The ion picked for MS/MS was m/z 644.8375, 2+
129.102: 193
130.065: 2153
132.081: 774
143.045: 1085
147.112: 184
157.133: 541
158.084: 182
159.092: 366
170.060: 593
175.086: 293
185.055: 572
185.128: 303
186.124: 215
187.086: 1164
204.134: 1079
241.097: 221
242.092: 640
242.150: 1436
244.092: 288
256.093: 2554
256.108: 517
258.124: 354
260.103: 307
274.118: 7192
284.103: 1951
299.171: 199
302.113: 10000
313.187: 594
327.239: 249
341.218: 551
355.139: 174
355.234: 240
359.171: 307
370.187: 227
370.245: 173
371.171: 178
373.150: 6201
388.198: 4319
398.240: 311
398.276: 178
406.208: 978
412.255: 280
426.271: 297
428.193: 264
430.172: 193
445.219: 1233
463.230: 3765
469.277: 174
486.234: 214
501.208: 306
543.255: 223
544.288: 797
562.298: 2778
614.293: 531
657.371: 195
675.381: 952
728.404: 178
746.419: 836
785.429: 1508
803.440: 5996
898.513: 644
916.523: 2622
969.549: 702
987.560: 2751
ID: DWAIGAIVGW[+15.9949]GK
Confidence: probable, 90%
Other contenders: none in contention
Chemical formula: C61H89N15O16 | Theoretical neutral mass: 1287.6612 Da | Intensity explained: 77% | Bonds covered: 10 of 11 | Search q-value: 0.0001 | Precursor neutral mass: 1287.660 Da
Labelled peaks:
129.102: 193 <y1-H2O+>
130.065: 2153 <?>
132.081: 774 <?>
143.045: 1085 <?>
147.112: 184 <y1+>
157.133: 541 <int. AI-CO>
158.084: 182 <?>
159.092: 366 <imm. W>
170.060: 593 <?>
175.086: 293 <?>
185.055: 572 <?>
185.128: 303 <int. AI>
186.124: 215 <y2-H2O+>
187.086: 1164 <?>
204.134: 1079 <y2+>
241.097: 221 <?>
242.092: 640 <?>
242.150: 1436 <int. AIG>
244.092: 288 <?>
256.093: 2554 <?>
256.108: 517 <?>
258.124: 354 <int. WA>
260.103: 307 <int. GW[+15.9949]>
274.118: 7192 <a2+>
284.103: 1951 <b2-H2O+>
299.171: 199 <?>
302.113: 10000 <b2+>
313.187: 594 <int. AIGA>
327.239: 249 <?>
341.218: 551 <int. GAIV>
355.139: 174 <b3-H2O+>
355.234: 240 <int. IGAI>
359.171: 307 <int. VGW[+15.9949]>
370.187: 227 <?>
370.245: 173 <?>
371.171: 178 <?>
373.150: 6201 <b3+>
388.198: 4319 <y3-H2O+>
398.240: 311 <?>
398.276: 178 <?>
406.208: 978 <y3+>
412.255: 280 <?>
426.271: 297 <?>
428.193: 264 <?>
430.172: 193 <?>
445.219: 1233 <y4-H2O+>
463.230: 3765 <y4+>
469.277: 174 <?>
486.234: 214 <b4+>
501.208: 306 <?>
543.255: 223 <b5+>
544.288: 797 <?>
562.298: 2778 <y5+>
614.293: 531 <b6+>
657.371: 195 <?>
675.381: 952 <y6+>
728.404: 178 <?>
746.419: 836 <y7+>
785.429: 1508 <?>
803.440: 5996 <y8+>
898.513: 644 <?>
916.523: 2622 <y9+>
969.549: 702 <?>
987.560: 2751 <y10+>

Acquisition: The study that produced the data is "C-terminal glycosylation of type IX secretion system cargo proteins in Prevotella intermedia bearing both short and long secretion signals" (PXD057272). Organism of origin: Prevotella intermedia ATCC 25611 = DSM 20706. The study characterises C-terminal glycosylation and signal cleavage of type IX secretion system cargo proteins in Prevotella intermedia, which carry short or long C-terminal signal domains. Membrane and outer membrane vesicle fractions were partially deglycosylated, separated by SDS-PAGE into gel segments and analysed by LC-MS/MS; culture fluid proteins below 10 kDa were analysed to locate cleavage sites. Sample conditions: strain: ATCC 25611; medium: brain-heart infusion and tryptic soy broth with hemin, vitamin K and cysteine; time: 24 h growth. Proteolysis was carried out with trypsin. Note that the instrument was Orbitrap Fusion Lumos.